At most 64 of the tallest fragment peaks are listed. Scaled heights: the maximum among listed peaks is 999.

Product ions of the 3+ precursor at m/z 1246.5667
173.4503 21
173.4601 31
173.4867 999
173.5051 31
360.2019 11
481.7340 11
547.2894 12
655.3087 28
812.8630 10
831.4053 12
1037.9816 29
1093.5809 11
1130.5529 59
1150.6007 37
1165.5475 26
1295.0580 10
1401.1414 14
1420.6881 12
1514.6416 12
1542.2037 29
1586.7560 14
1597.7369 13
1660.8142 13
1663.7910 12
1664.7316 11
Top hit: AGDP(ox)GLQGPAGP(ox)P(ox)GEKGEP(ox)GEDGPSGPDGPP(ox)GPQGLAGQR 30%
Measured neutral mass: 3736.678 Da
Marked peaks: 360.2019 (y3); 1093.5809 (y11); 547.2894 (y11++); 1150.6007 (y12); 1660.8142 (y18); 1037.9816 (y22++); 1401.1414 (y29++); 1542.2037 (y33++); 1165.5475 (y37+++); 655.3087 (b7); 1586.7560 (y17-NH3); 1597.7369 (y34-NH3++)

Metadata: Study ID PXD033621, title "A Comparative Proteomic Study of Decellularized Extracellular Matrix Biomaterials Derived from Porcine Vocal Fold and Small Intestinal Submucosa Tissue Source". The sample comes from Sus scrofa. Sample details: material: vocal fold; treatment: decellularized. Proteins were digested with trypsin. The instrument was Orbitrap Fusion.